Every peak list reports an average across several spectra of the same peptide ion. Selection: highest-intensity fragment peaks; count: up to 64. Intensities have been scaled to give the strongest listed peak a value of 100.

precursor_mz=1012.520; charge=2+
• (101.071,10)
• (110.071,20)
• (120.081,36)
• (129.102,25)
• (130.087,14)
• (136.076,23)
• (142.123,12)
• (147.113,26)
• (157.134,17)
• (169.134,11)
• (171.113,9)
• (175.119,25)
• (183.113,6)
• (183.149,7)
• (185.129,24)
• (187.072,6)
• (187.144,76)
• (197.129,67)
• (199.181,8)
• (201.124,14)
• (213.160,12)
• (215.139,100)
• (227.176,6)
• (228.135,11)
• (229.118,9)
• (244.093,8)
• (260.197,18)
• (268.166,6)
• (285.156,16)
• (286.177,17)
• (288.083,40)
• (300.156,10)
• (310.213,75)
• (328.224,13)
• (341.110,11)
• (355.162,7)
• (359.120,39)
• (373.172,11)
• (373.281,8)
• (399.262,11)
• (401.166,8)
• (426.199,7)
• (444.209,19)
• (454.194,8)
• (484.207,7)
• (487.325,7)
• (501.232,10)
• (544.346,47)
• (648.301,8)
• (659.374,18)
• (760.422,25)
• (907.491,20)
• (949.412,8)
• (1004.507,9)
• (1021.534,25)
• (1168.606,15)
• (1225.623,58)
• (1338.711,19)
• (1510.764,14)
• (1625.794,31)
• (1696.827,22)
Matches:
#1 ITIAN[+0.9840]GDIGFNFTDGNLIK (99%)
Mods: deamidation on N5
Chemical formula: C91H142N22O30
Monoisotopic mass: 2023.0262 Da
Intensity explained: 82%
Cleavages seen: 16 of 18
Assigned peaks:
• (101.071,10) "unassigned"
• (110.071,20) "unassigned"
• (120.081,36) "Imm-F"
• (129.102,25) "y1-18"
• (130.087,14) "y1-17"
• (136.076,23) "unassigned"
• (142.123,12) "unassigned"
• (147.113,26) "y1"
• (157.134,17) "internal IA-28"
• (169.134,11) "unassigned"
• (171.113,9) "internal IG"
• (175.119,25) "unassigned"
• (183.113,6) "unassigned"
• (183.149,7) "unassigned"
• (185.129,24) "internal IA"
• (187.072,6) "internal AN[+0.9840]"
• (187.144,76) "a2"
• (197.129,67) "b2-18"
• (199.181,8) "internal LI-28"
• (201.124,14) "internal DI-28"
• (213.160,12) "unassigned"
• (215.139,100) "b2"
• (227.176,6) "internal LI"
• (228.135,11) "internal NL"
• (229.118,9) "internal DI"
• (244.093,8) "internal AN[+0.9840]G"
• (260.197,18) "y2"
• (268.166,6) "internal TIA-18"
• (285.156,16) "internal GNL"
• (286.177,17) "internal TIA"
• (288.083,40) "internal N[+0.9840]GD"
• (300.156,10) "internal IAN[+0.9840]"
• (310.213,75) "b3-18"
• (328.224,13) "b3"
• (341.110,11) "unassigned"
• (355.162,7) "unassigned"
• (359.120,39) "internal AN[+0.9840]GD"
• (373.172,11) "unassigned"
• (373.281,8) "y3"
• (399.262,11) "b4"
• (401.166,8) "internal N[+0.9840]GDI"
• (426.199,7) "unassigned"
• (444.209,19) "unassigned"
• (454.194,8) "unassigned"
• (484.207,7) "unassigned"
• (487.325,7) "y4"
• (501.232,10) "unassigned"
• (544.346,47) "y5"
• (648.301,8) "unassigned"
• (659.374,18) "y6"
• (760.422,25) "y7"
• (907.491,20) "y8"
• (949.412,8) "unassigned"
• (1004.507,9) "y9-17"
• (1021.534,25) "y9"
• (1168.606,15) "y10"
• (1225.623,58) "y11"
• (1338.711,19) "y12"
• (1510.764,14) "y14"
• (1625.794,31) "y15"
• (1696.827,22) "y16"

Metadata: Species: Escherichia coli. Method used for fragmentation: HCD.